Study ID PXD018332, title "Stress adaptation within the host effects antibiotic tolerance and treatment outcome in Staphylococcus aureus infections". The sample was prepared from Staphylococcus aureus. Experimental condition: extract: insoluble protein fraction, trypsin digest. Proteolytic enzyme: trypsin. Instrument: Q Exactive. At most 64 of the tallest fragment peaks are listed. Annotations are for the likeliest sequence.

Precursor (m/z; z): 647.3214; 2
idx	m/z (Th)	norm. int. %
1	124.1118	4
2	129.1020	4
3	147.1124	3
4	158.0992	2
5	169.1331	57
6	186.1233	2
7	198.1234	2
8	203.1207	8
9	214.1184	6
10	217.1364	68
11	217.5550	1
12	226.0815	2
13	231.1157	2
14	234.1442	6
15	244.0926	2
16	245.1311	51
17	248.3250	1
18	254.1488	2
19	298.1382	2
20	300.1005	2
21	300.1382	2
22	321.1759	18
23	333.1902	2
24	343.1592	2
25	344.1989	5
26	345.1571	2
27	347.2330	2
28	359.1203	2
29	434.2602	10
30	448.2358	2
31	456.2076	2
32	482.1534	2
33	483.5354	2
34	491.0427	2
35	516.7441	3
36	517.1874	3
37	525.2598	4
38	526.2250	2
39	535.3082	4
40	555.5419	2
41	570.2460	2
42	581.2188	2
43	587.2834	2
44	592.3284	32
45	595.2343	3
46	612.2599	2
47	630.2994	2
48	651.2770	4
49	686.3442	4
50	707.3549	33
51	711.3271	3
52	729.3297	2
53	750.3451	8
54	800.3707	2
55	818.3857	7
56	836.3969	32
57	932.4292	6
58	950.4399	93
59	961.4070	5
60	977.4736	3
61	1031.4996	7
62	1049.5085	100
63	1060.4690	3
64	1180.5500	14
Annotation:
147.1124	y1
234.1442	y2
321.1759	y3
434.2602	y4
535.3082	y5
592.3284	y6
707.3549	y7
836.3969	y8
950.4399	y9
1049.5085	y10
525.2598	y10^2
1180.5500	y11
245.1311	b2
344.1989	b3
587.2834	b5
129.1020	y1-H2O
818.3857	y8-H2O
932.4292	y9-H2O
1031.4996	y10-H2O
516.7441	y10-NH3^2
217.1364	a2
186.1233	internal-VN-CO
203.1207	internal-MV-CO
214.1184	internal-VN
226.0815	internal-NE-H2O
231.1157	internal-MV
244.0926	internal-NE
343.1592	internal-VNE
345.1571	internal-MVN
359.1203	internal-NED
Peptide: LMVNEDGTLSSK
Assignment confidence: near certain
Competing matches: n/a
Modifications: none
Molecular formula: C53H92N14O21S
Error: +0.0 ppm
Cleavages seen: 11 of 11
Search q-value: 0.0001
Protein's organism: Staphylococcus aureus
Stretches of unproven order: none